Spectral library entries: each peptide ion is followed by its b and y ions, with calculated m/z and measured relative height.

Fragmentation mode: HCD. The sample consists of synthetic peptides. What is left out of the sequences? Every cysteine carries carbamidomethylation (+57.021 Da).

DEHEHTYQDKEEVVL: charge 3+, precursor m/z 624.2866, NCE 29
[
m=132.102 i=63 = y1
m=231.170 i=37 = y2
m=245.077 i=4 = b2
m=324.622 i=4 = b5 2+
m=375.146 i=10 = b6 2+
m=382.136 i=10 = b3
m=456.678 i=6 = b7 2+
m=511.178 i=13 = b4
m=520.707 i=7 = b8 2+
m=578.221 i=9 = b9 2+
m=642.268 i=11 = b10 2+
m=648.237 i=15 = b5
m=706.789 i=21 = b11 2+
m=716.419 i=1 = y6
m=749.285 i=13 = b6
m=771.311 i=65 = b12 2+
m=813.892 i=2 = y13 2+
m=820.845 i=100 = b13 2+
m=831.446 i=2 = y7
m=870.379 i=20 = b14 2+
m=912.348 i=8 = b7
m=959.504 i=3 = y8
m=1040.407 i=12 = b8
m=1122.568 i=1 = y9
m=1155.434 i=15 = b9
m=1283.529 i=3 = b10
]

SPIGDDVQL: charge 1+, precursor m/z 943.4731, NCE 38
[
m=132.102 i=3 = y1
m=185.092 i=100 = b2
m=260.160 i=12 = y2
m=298.176 i=36 = b3
m=355.198 i=22 = b4
m=470.225 i=28 = b5
m=585.251 i=54 = b6
m=684.320 i=7 = b7
]

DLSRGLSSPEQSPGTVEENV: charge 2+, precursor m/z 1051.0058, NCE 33
[
m=118.086 i=7 = y1
m=229.118 i=25 = b2
m=232.129 i=43 = y2
m=316.150 i=2 = b3
m=361.172 i=10 = y3
m=490.214 i=10 = y4
m=585.791 i=2 = b11 2+
m=589.283 i=4 = y5
m=629.307 i=11 = b12 2+
m=642.357 i=40 = b6
m=690.330 i=1 = y6
m=706.344 i=2 = b14 2+
m=729.389 i=42 = b7
m=747.352 i=2 = y7
m=756.868 i=4 = b15 2+
m=816.421 i=100 = b8
m=844.405 i=99 = y8
m=931.437 i=17 = y9
m=1042.516 i=64 = b10
m=1170.575 i=69 = b11
m=1257.607 i=95 = b12
m=1285.591 i=6 = y12
m=1411.681 i=4 = b14
m=1512.729 i=2 = b15
]

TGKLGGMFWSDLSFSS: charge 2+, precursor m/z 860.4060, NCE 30
[
m=106.050 i=3 = y1
m=159.076 i=6 = b2
m=193.082 i=100 = y2
m=287.171 i=29 = b3
m=340.150 i=21 = y3
m=400.255 i=34 = b4
m=457.277 i=14 = b5
m=514.298 i=15 = b6
m=540.266 i=7 = y5
m=590.776 i=21 = b11 2+
m=645.339 i=47 = b7
m=792.407 i=65 = b8
m=978.487 i=38 = b9
m=1065.519 i=17 = b10
m=1180.546 i=66 = b11
m=1293.630 i=31 = b12
m=1380.662 i=26 = b13
m=1527.730 i=7 = b14
]

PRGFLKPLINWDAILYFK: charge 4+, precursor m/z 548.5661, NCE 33
[
m=147.113 i=20 = y1
m=254.161 i=4 = b2
m=285.668 i=4 = y4 2+
m=286.171 i=2 = b5 2+
m=294.181 i=58 = y2
m=342.210 i=5 = y5 2+
m=350.219 i=4 = b6 2+
m=398.745 i=4 = b7 2+
m=455.287 i=17 = b8 2+
m=457.245 i=56 = y3
m=458.251 i=21 = b4
m=511.829 i=29 = b9 2+
m=568.851 i=45 = b10 2+
m=570.329 i=100 = y4
m=571.335 i=59 = b5
m=661.890 i=14 = b11 2+
m=682.384 i=2 = b17 3+
m=683.413 i=40 = y5
m=698.387 i=4 = y11 2+
m=699.430 i=29 = b6
m=719.404 i=50 = b12 2+
m=746.914 i=12 = y12 2+
m=754.450 i=57 = y6
m=754.922 i=33 = b13 2+
m=811.464 i=6 = b14 2+
m=869.477 i=23 = y7
m=909.567 i=4 = b8
m=1022.651 i=3 = b9
m=1055.556 i=4 = y8
]

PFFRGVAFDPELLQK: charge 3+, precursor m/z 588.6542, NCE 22
[
m=245.128 i=6 = b2
m=274.653 i=1 = b4 2+
m=275.171 i=3 = y2
m=352.698 i=8 = b6 2+
m=364.221 i=48 = y6 2+
m=388.216 i=15 = b7 2+
m=421.735 i=12 = y7 2+
m=461.750 i=12 = b8 2+
m=495.269 i=6 = y8 2+
m=501.340 i=4 = y4
m=519.264 i=100 = b9 2+
m=530.787 i=3 = y9 2+
m=548.298 i=2 = b4
m=630.382 i=4 = y5
m=632.311 i=8 = b11 2+
m=688.854 i=8 = b12 2+
m=704.388 i=4 = b6
m=727.435 i=55 = y6
m=745.396 i=2 = b13 2+
m=760.417 i=20 = y13 2+
m=775.425 i=11 = b7
m=809.425 i=4 = b14 2+
m=833.951 i=16 = y14 2+
m=842.462 i=13 = y7
m=922.493 i=5 = b8
m=989.530 i=5 = y8
m=1037.520 i=12 = b9
m=1060.567 i=2 = y9
]

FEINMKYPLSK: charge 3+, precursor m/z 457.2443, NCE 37
[
m=147.113 i=29 = y1
m=222.644 i=5 = y4 2+
m=234.145 i=76 = y2
m=277.118 i=36 = b2
m=304.176 i=1 = y5 2+
m=347.229 i=18 = y3
m=368.224 i=3 = y6 2+
m=390.202 i=4 = b3
m=433.744 i=4 = y7 2+
m=444.282 i=100 = y4
m=490.765 i=11 = y8 2+
m=504.245 i=3 = b4
m=547.307 i=3 = y9 2+
m=607.345 i=46 = y5
m=635.286 i=3 = b5
m=735.440 i=23 = y6
m=763.381 i=2 = b6
m=866.480 i=12 = y7
m=926.444 i=1 = b7
m=980.523 i=12 = y8
]

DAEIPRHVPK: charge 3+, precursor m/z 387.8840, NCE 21
[
m=147.113 i=2 = y1
m=187.071 i=18 = b2
m=244.166 i=13 = y2
m=316.114 i=6 = b3
m=343.234 i=1 = y3
m=367.227 i=27 = y6 2+
m=410.209 i=1 = b7 2+
m=423.769 i=28 = y7 2+
m=429.198 i=1 = b4
m=459.743 i=2 = b8 2+
m=480.293 i=2 = y4
m=488.290 i=100 = y8 2+
m=508.270 i=1 = b9 2+
m=523.809 i=13 = y9 2+
m=733.447 i=6 = y6
m=819.411 i=1 = b7
]